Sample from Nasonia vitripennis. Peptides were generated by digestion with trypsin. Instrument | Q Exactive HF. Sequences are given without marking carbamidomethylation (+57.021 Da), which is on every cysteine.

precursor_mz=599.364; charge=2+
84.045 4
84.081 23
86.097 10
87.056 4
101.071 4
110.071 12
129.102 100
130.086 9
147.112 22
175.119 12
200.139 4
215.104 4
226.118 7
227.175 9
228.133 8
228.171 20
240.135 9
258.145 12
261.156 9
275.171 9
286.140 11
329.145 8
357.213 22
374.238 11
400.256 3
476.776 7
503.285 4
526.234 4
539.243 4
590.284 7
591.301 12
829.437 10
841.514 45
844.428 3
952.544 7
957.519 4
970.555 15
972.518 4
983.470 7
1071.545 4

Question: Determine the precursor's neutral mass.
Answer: Take the m/z, subtract 1.00728, multiply what remains by 2, and you get 1196.713 Da.

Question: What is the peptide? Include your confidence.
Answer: VKEPIKIENK (prob. 0.99)

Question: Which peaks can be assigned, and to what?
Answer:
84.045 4 imm E-H2O
84.081 23 imm K-NH3
86.097 10 imm L/I
87.056 4 imm N
101.071 4 ?
110.071 12 ?
129.102 100 y1-H2O+
130.086 9 y1-NH3+
147.112 22 y1+
175.119 12 ?
200.139 4 ?
215.104 4 ?
226.118 7 ?
227.175 9 ?
228.133 8 ?
228.171 20 b2+
240.135 9 ?
258.145 12 ?
261.156 9 y2+
275.171 9 b5-H2O++
286.140 11 ?
329.145 8 ?
357.213 22 b3+
374.238 11 ?
400.256 3 ?
476.776 7 y8-H2O++
503.285 4 y4+
526.234 4 ?
539.243 4 ?
590.284 7 ?
591.301 12 ?
829.437 10 ?
841.514 45 y7+
844.428 3 ?
952.544 7 y8-H2O+
957.519 4 ?
970.555 15 y8+
972.518 4 ?
983.470 7 ?
1071.545 4 ?

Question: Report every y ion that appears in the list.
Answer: y1, y2, y4, y7 and y8.

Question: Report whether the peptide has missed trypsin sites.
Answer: The missed-cleavage count is 2, with no cut after K2 and K6.